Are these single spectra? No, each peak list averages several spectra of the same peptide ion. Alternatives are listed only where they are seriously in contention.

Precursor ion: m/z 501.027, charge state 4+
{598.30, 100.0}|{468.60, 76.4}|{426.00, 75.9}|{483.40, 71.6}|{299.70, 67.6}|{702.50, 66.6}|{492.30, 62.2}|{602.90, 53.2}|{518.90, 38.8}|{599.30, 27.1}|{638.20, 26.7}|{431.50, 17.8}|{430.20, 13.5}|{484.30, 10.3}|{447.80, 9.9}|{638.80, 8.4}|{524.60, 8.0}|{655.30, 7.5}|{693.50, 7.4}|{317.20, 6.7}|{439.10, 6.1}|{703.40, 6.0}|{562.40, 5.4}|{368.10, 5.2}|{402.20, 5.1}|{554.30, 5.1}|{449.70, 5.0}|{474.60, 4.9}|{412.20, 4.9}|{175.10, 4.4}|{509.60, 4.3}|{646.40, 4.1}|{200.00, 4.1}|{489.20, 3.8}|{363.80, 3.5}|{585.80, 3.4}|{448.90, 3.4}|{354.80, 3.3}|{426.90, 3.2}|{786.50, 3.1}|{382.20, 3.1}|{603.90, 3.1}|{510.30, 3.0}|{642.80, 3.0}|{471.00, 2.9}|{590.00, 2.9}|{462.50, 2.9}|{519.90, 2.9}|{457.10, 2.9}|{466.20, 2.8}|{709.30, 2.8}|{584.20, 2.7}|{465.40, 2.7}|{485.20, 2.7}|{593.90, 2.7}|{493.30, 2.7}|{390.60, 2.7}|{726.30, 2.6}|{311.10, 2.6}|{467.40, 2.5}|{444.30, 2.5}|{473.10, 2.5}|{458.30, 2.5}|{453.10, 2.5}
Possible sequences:
#1 APAKESAPAAAAPAAQPALAAR | 0.99
Mods: none
Chemical formula: C87H145N27O27
Calculated monoisotopic mass: 2000.0803 Da
Share of listed intensity explained: 54%
Residues the ladder does not order: A1-K4, E5-S6, P8-A10, A12-A14, P17-A18
What each peak is:
{598.30, 100.0} y6|{468.60, 76.4} unassigned|{426.00, 75.9} unassigned|{483.40, 71.6} b11^2|{299.70, 67.6} y6^2|{702.50, 66.6} b16^2|{492.30, 62.2} unassigned|{602.90, 53.2} b14^2|{518.90, 38.8} y11^2 or b12^2|{599.30, 27.1} y6 isotope|{638.20, 26.7} unassigned|{431.50, 17.8} unassigned|{430.20, 13.5} y4|{484.30, 10.3} unassigned|{447.80, 9.9} b10^2|{638.80, 8.4} b15^2|{524.60, 8.0} unassigned|{655.30, 7.5} b7|{693.50, 7.4} unassigned|{317.20, 6.7} y3|{439.10, 6.1} unassigned|{703.40, 6.0} unassigned|{562.40, 5.4} unassigned|{368.10, 5.2} b4|{402.20, 5.1} unassigned|{554.30, 5.1} y12^2|{449.70, 5.0} unassigned|{474.60, 4.9} unassigned|{412.20, 4.9} unassigned|{175.10, 4.4} y1|{509.60, 4.3} unassigned|{646.40, 4.1} unassigned|{200.00, 4.1} unassigned|{489.20, 3.8} unassigned|{363.80, 3.5} unassigned|{585.80, 3.4} unassigned|{448.90, 3.4} unassigned|{354.80, 3.3} unassigned|{426.90, 3.2} unassigned|{786.50, 3.1} unassigned|{382.20, 3.1} unassigned|{603.90, 3.1} unassigned|{510.30, 3.0} unassigned|{642.80, 3.0} unassigned|{471.00, 2.9} unassigned|{590.00, 2.9} unassigned|{462.50, 2.9} unassigned|{519.90, 2.9} unassigned|{457.10, 2.9} unassigned|{466.20, 2.8} unassigned|{709.30, 2.8} unassigned|{584.20, 2.7} b6|{465.40, 2.7} unassigned|{485.20, 2.7} unassigned|{593.90, 2.7} unassigned|{493.30, 2.7} unassigned|{390.60, 2.7} unassigned|{726.30, 2.6} y7|{311.10, 2.6} unassigned|{467.40, 2.5} unassigned|{444.30, 2.5} unassigned|{473.10, 2.5} unassigned|{458.30, 2.5} unassigned|{453.10, 2.5} unassigned

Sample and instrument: Sample organism: Escherichia coli. Ions fragmented via CID. Expect fragment mass errors of up to 0.5 m/z.